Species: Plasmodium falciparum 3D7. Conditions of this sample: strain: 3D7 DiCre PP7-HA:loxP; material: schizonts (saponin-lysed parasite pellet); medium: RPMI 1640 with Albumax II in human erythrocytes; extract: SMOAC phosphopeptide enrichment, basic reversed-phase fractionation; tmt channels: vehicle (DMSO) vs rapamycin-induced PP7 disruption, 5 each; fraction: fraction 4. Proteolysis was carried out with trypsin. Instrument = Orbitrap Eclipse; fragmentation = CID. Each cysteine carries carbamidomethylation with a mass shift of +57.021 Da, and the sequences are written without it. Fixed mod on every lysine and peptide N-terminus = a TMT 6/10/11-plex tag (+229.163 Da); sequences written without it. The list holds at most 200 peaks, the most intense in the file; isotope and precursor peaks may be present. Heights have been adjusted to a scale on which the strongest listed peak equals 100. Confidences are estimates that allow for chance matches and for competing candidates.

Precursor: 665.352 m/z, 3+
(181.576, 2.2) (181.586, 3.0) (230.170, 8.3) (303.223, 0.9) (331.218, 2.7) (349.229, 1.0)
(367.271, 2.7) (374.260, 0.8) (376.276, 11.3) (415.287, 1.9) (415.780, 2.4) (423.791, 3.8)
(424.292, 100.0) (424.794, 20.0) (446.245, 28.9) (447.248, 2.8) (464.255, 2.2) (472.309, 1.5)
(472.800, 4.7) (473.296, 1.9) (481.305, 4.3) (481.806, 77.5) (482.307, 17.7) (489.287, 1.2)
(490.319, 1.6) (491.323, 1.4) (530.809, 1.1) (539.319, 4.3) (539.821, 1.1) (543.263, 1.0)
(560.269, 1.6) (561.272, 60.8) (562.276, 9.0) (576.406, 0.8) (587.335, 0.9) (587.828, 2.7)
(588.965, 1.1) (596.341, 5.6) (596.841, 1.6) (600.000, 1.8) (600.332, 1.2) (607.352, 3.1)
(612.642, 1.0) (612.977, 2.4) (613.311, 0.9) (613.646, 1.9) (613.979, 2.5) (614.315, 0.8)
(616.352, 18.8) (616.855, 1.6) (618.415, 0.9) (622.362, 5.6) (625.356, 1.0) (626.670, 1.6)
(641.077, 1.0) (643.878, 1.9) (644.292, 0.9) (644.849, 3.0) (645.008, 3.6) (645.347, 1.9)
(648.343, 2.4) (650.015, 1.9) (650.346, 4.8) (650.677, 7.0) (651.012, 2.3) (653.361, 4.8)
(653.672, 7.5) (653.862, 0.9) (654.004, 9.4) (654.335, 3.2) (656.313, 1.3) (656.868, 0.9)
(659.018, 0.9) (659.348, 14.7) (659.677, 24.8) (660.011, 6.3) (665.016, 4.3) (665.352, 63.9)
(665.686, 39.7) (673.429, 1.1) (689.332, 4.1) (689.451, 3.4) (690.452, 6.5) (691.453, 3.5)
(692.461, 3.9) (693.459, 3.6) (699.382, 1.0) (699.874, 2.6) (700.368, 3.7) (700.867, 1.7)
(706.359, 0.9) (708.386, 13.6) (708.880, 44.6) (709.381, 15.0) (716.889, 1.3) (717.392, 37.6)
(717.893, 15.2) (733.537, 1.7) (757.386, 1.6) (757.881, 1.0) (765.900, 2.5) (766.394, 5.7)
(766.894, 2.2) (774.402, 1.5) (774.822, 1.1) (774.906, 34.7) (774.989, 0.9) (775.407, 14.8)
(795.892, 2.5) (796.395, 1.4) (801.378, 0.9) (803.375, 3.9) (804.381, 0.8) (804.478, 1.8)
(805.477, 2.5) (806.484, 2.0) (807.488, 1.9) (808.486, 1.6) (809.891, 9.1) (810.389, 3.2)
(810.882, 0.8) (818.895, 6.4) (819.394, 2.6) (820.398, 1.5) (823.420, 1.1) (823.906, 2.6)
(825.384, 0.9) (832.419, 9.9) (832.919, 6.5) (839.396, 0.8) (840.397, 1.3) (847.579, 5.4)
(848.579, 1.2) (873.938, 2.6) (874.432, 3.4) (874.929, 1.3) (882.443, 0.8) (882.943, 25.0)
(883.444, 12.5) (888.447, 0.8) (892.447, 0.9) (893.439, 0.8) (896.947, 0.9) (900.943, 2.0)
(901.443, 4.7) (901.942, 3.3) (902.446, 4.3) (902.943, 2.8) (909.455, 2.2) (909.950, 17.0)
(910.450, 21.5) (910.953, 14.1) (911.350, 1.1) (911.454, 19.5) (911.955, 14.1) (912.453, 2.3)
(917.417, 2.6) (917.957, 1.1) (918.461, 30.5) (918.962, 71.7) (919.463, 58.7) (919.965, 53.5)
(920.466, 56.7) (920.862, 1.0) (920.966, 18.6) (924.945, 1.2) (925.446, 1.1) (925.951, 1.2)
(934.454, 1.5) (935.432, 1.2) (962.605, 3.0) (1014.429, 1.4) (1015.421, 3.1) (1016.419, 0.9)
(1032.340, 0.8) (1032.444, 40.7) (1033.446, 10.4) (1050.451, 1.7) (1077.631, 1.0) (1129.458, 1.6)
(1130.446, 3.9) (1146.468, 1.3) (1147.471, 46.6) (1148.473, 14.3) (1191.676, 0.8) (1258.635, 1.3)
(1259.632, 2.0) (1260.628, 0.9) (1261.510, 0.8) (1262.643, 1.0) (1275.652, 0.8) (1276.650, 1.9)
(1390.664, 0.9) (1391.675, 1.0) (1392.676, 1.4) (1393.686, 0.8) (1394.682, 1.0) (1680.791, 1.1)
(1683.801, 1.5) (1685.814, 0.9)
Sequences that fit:
* TDDQNNDDNKK (confidence 99%)
Mods: only the fixed ones; Molecular formula: C73[13C]12H139N20[15N]3O31; Calculated monoisotopic mass: 1993.0321 Da; Matched intensity: 57%; Bonds covered: 10 of 10; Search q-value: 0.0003; Protein match: Rhoptry protein (PF3D7_1229300, Q8I5C6); Protein positions: 444-454; Species: Plasmodium falciparum
Marked peaks:
- 230.170: whole tag
- 303.223: a1
- 331.218: b1
- 367.271: y2++
- 376.276: y1
- 415.780: y3-NH3++
- 424.292: y3++
- 424.794: y3++ isotope
- 446.245: b2
- 447.248: b2 isotope
- 472.309: int NK
- 472.800: y4-H2O++
- 473.296: y4-NH3++
- 481.806: y4++
- 482.307: y4++ isotope
- 530.809: y5-NH3++
- 539.319: y5++
- 539.821: y5++ isotope
- 543.263: b3-H2O
- 561.272: b3
- 562.276: b3 isotope
- 587.335: y6-H2O++
- 587.828: y6-NH3++
- 596.341: y6++
- 596.841: y6++ isotope
- 644.849: y7-NH3++
- 645.347: y7-NH3++ isotope
- 653.361: y7++
- 653.862: y7++ isotope
- 659.348: p-H2O+++
- 659.677: p-NH3+++
- 660.011: p-NH3+++ isotope
- 665.352: p+++
- 665.686: p+++ isotope
- 689.332: b4
- 708.386: y8-H2O++
- 708.880: y8-NH3++
- 709.381: y8-NH3++ isotope
- 717.392: y8++
- 717.893: y8++ isotope
- 733.537: y2
- 765.900: y9-H2O++
- 766.394: y9-NH3++
- 766.894: y9-NH3++ isotope
- 774.906: y9++
- 775.407: y9++ isotope
- 801.378: b10-NH3++
- 803.375: b5
- 804.381: b5 isotope
- 809.891: b10++
- 810.389: b10++ isotope
- 823.420: y10-H2O++
- 823.906: y10-NH3++
- 832.419: y10++
- 832.919: y10++ isotope
- 847.579: y3
- 848.579: y3 isotope
- 917.417: b6
- 962.605: y4
- 1014.429: b7-H2O
- 1015.421: b7-NH3
- 1016.419: b7-NH3 isotope
- 1032.444: b7
- 1033.446: b7 isotope
- 1077.631: y5
- 1129.458: b8-H2O
- 1130.446: b8-NH3
- 1147.471: b8
- 1148.473: b8 isotope
- 1191.676: y6
- 1261.510: b9